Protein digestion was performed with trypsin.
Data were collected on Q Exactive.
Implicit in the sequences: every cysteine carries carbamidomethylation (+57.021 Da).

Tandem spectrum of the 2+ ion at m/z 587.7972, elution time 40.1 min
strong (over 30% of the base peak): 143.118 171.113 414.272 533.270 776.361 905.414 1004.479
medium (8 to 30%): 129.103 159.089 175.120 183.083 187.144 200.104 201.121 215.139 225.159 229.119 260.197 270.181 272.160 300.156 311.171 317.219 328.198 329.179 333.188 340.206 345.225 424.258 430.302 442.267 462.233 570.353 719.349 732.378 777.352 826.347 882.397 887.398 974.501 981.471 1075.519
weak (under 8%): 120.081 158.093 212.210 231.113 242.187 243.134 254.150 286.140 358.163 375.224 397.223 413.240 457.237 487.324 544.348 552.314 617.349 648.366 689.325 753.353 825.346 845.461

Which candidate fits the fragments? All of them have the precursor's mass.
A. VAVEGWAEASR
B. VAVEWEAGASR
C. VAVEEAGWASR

The answer is VAVEGWAEASR, option A.

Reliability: very strong, 99%
Annotated peaks: 143.118 a2; 158.093 y1-NH3; 171.113 b2; 175.120 y1; 229.119 internal VE; 242.187 a3; 270.181 b3; 286.140 internal VEG; 300.156 internal AVE; 333.188 y3; 462.233 y4; 533.270 y5; 719.349 y6; 887.398 y8-H2O; 905.414 y8; 1004.479 y9; 1075.519 y10
Probable co-eluting peptide: GITISTAHVEYETANR [z=3] - 272.160 b3; 753.353 y6; 882.397 y7; 981.471 y8